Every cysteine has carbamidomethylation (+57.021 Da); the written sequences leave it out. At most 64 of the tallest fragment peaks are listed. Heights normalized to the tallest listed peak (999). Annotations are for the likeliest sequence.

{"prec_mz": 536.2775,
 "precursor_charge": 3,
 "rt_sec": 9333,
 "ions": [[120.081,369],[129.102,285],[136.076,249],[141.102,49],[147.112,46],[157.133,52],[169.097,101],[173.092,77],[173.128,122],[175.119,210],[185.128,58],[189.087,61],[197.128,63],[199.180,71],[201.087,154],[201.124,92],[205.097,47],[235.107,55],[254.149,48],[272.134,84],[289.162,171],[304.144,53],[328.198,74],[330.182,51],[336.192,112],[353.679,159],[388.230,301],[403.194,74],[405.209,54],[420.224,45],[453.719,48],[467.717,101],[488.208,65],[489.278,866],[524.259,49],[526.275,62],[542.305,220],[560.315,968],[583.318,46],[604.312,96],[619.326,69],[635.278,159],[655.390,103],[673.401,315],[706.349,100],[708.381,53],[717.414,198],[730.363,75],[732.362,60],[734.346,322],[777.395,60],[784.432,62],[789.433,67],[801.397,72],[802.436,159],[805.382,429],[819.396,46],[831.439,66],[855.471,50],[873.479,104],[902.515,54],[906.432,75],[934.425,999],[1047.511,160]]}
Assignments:
mz,ion
175.119,y1
289.162,y2
388.230,y3
489.278,y4
560.315,y5
673.401,y6
802.436,y7
873.479,y8
488.208,b4
635.278,b5
734.346,b6
805.382,b7
403.194,b7++
934.425,b8
467.717,b8++
1047.511,b9
524.259,b9++
272.134,y2-NH3
542.305,y5-H2O
655.390,y6-H2O
328.198,y6-H2O++
784.432,y7-H2O
855.471,y8-H2O
189.087,a2
706.349,a6
906.432,a8
157.133,internal LA-CO
173.092,internal AT
173.128,internal TV-CO
185.128,internal LA
201.087,internal AE
201.124,internal TV
120.081,immonium F
Putative IDs:
#1 DTDRFVAELATVNR 99%
Chemical formula: C68H111N21O24; Calculated mass: 1605.8111 Da; Precursor error: -0.3 ppm; Share of listed intensity explained: 74%; Cleavages seen: 10 of 13; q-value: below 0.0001

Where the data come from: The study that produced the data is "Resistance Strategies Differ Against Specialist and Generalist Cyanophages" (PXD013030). Sample details: organism: Synechococcus; treatment: uninfected. Cleavage enzyme: trypsin. Instrument: Q Exactive, HCD.